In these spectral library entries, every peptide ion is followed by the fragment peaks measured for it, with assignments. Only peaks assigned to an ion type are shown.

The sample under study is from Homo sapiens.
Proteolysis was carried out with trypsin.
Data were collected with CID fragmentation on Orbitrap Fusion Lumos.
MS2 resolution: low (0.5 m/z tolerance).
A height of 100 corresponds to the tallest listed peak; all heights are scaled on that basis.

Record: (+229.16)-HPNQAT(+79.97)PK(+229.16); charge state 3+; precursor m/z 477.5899
314.32	8	y4-H3PO4++
353.85	23	b4++
367.26	30	b1
368.34	1	b1 M+1
376.27	17	y1
377.19	2	y1 M+1
378.25	3	y5-H3PO4++
389.29	17	b5++
427.26	3	y5++
430.77	100	b6-H3PO4++
455.32	5	y2-H2O
456.18	1	y2-H2O M+1
471.61	13	precursor-H2O+++
473.32	30	y2
474.22	1	y2 M+1
483.76	13	y7-H3PO4++
532.78	14	y7++
556.31	7	y3-H3PO4
557.20	1	y3-H3PO4 M+1
578.28	7	b3
579.30	2	b3 M+1
627.34	8	y4-H3PO4
636.36	2	y3-H2O
654.22	3	y3
706.36	5	b4
707.41	1	b4 M+1
777.30	2	b5
860.53	2	b6-H3PO4
Estimated probability: 0.99

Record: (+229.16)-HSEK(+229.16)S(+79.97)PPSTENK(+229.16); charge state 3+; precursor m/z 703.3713
367.28	4	b1
490.34	5	y2
491.34	1	y2 M+1
501.40	25	y7++
505.35	100	b5-H3PO4++
554.06	9	b6-H3PO4++
583.35	5	b3
619.47	3	y3
645.86	2	b8-H3PO4++
720.32	3	y4
761.01	5	b10-H3PO4++
778.95	2	y10-H3PO4++
807.32	3	y5
818.18	5	b11-H3PO4++
822.39	12	y11-H3PO4++
904.40	5	y6
1001.59	50	y7
1009.60	13	b5-H3PO4
Estimated probability: 0.99

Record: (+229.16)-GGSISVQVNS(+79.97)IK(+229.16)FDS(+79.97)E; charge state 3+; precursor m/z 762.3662
315.08	2	y2
332.13	5	y3-H3PO4
479.43	27	b8++
544.29	5	b4
570.90	27	b10-H3PO4++
577.14	20	y4
578.06	4	y4 M+1
613.33	9	b5-H2O
614.32	3	b5-H2O M+1
627.52	46	b11-H3PO4++
631.25	13	b5
632.28	3	b5 M+1
712.37	6	b6-H2O
806.08	8	b12-H3PO4++
836.30	11	y5-H3PO4
837.36	5	y5-H3PO4 M+1
855.13	100	b12++
858.43	18	b7
859.38	4	b7 M+1
928.98	17	b13++
934.33	29	y5
935.34	12	y5 M+1
957.43	8	b8
958.41	5	b8 M+1
985.85	11	b14++
1071.43	4	b9
1072.41	3	b9 M+1
1116.44	2	y7-H3PO4
1140.54	4	b10-H3PO4
1328.47	2	y8
Estimated probability: 0.99

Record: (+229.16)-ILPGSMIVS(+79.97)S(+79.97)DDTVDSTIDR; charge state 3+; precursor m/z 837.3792
343.30	18	b1
456.36	53	b2
457.25	22	b2 M+1
504.26	21	y4
591.21	41	y5
592.22	18	y5 M+1
706.31	100	y6
707.31	54	y6 M+1
735.85	29	y12++
792.91	26	y14-H3PO4++
828.65	42	b6
903.28	52	b14++
906.41	14	y8
907.41	16	y15++
941.48	22	b7
1021.33	15	y9
1040.63	12	b8
Estimated probability: 0.90